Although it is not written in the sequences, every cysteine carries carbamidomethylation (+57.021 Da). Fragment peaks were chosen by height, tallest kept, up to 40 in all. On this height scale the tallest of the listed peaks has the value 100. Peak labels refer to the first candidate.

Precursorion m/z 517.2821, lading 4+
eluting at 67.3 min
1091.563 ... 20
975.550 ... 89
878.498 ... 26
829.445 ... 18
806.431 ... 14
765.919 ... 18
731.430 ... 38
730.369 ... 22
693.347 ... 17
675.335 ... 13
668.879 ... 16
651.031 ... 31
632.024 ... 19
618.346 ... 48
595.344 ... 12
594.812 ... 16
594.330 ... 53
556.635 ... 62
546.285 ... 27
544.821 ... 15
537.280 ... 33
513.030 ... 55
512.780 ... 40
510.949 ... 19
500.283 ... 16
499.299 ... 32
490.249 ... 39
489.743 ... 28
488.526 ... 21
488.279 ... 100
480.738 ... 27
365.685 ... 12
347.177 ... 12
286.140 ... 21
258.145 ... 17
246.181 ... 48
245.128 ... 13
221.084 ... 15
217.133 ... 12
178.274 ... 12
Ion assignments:
| m/z | ion |
|---|---|
| 246.181 | y(2) |
| 490.249 | y(4) |
| 618.346 | y(5) |
| 731.430 | y(6) |
| 878.498 | y(7) |
| 975.550 | y(8) |
| 488.279 | y(8)^2 |
| 544.821 | y(9)^2 |
| 595.344 | y(10)^2 |
| 668.879 | y(11)^2 |
| 765.919 | y(13)^2 |
| 510.949 | y(13)^3 |
| 556.635 | y(14)^3 |
| 594.330 | y(15)^3 |
| 632.024 | y(16)^3 |
| 651.031 | y(17)^3 |
| 488.526 | y(17)^4 |
| 286.140 | b(3) |
| 730.369 | b(7) |
| 365.685 | b(7)^2 |
| 489.743 | b(9)^2 |
| 1091.563 | b(10) |
| 546.285 | b(10)^2 |
| 594.812 | b(11)^2 |
| 480.738 | b(9)-H2O^2 |
| 537.280 | b(10)-H2O^2 |
| 258.145 | a(3) |
| 512.780 | precursor-H2O^4 |
| 513.030 | precursor-NH3^4 |
| 217.133 | int. PF-CO |
| 245.128 | int. PF |
Candidate peptides:
1. N(deam)GLLHGHFTLPFLKDEVK, probable
Chemical formula: C97H148N24O26 | Calculated monoisotopic mass: 2065.0997 Da | Mass error: -0.2 ppm | Explained intensity: 87% | Bond coverage: 14 of 17 | Order not shown by the fragments: G6-H7, D15-E16, V17-K18

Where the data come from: Digestion protease: trypsin. Note that the instrument was Orbitrap Fusion Lumos.